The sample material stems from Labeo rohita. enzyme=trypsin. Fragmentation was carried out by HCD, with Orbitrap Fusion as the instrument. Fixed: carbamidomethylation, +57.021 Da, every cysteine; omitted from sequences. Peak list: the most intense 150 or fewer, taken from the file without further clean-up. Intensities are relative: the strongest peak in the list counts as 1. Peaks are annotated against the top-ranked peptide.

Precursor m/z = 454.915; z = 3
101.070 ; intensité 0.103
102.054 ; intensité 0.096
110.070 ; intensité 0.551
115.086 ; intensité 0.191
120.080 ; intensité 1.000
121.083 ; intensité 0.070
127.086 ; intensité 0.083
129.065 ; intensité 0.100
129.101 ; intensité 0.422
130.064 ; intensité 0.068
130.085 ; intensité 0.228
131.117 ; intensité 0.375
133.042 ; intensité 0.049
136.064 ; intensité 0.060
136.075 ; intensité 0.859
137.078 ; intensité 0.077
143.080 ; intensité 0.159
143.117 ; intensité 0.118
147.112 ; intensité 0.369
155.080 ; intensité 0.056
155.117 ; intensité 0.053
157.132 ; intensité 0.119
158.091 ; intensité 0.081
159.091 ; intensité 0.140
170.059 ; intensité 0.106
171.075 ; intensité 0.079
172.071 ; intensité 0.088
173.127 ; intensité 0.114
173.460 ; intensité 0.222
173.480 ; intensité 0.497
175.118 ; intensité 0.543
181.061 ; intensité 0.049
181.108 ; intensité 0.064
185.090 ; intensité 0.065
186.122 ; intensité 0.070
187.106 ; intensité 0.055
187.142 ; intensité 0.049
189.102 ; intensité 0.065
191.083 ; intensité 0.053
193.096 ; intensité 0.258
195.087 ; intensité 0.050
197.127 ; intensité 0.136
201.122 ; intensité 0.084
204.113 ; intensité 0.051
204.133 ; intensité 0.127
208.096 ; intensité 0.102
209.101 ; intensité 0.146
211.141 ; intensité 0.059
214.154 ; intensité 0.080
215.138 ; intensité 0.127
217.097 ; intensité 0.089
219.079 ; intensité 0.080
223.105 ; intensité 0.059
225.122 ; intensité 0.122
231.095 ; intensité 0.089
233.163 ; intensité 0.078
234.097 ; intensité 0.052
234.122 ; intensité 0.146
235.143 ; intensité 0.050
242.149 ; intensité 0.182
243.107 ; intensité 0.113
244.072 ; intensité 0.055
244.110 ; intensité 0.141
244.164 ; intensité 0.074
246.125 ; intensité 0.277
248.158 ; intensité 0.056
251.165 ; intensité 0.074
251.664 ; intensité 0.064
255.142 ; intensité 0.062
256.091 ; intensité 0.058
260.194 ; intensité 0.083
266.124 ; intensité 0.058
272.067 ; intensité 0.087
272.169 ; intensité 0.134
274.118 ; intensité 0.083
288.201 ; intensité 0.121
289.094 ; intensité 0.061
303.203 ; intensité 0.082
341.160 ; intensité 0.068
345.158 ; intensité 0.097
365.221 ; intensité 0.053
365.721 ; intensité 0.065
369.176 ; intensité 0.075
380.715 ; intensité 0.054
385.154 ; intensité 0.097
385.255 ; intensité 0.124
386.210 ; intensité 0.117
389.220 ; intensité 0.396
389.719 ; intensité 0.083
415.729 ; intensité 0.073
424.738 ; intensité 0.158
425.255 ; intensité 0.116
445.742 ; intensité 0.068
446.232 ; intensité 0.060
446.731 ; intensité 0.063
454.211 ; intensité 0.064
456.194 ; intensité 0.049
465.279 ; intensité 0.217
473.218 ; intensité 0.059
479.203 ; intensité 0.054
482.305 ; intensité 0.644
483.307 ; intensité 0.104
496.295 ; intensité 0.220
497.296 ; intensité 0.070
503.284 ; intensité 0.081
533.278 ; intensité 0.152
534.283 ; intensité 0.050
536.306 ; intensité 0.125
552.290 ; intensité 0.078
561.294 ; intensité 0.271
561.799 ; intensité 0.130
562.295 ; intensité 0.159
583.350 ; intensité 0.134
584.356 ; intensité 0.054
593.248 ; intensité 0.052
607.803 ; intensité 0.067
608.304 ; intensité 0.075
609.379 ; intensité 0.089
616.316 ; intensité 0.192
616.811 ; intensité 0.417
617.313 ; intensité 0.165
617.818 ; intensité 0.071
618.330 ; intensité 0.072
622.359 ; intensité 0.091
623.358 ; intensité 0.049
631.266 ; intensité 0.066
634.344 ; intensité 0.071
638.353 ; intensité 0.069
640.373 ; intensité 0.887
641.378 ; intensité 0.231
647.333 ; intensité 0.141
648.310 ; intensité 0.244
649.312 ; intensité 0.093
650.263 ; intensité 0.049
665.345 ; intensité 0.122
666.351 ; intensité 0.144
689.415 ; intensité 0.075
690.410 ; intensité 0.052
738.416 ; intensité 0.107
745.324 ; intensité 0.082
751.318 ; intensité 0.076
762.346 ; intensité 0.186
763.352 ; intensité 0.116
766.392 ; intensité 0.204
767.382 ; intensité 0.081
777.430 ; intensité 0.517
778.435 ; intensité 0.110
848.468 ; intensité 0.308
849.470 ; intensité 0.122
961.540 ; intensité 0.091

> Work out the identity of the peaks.
175.118 → y1 +R
288.201 → y2 +L
385.255 → y3 +P
482.305 → y4 +P
583.350 → y5 +T
640.373 → y6 +G
777.430 → y7 +H
389.220 → y7++
848.468 → y8 +A
424.738 → y8++
561.294 → y10++ +CL
242.149 → b2 +LQ
158.091 → y1-NH3
465.279 → y4-NH3
622.359 → y6-H2O
415.729 → y8-H2O++
552.290 → y10-H2O++
616.316 → y11-H2O++
616.811 → y11-NH3++
225.122 → b2-NH3
385.154 → b3-NH3
214.154 → a2
266.124 → internal AHG
345.158 → internal CLA
473.218 → internal QCLA
101.070 → imm(Q)
110.070 → imm(H)
133.042 → imm(C(cam))
389.719 → y7++ iso1
483.307 → y4 iso1
561.799 → y10++ iso1
584.356 → y5 iso1
617.313 → y11-NH3++ iso1
617.818 → y11-NH3++ iso2
623.358 → y6-H2O iso1
641.378 → y6 iso1
778.435 → y7 iso1
849.470 → y8 iso1

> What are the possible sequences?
{"LQCLAHGTPPLR": 0.99}

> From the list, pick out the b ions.
b2.

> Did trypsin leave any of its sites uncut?
Zero.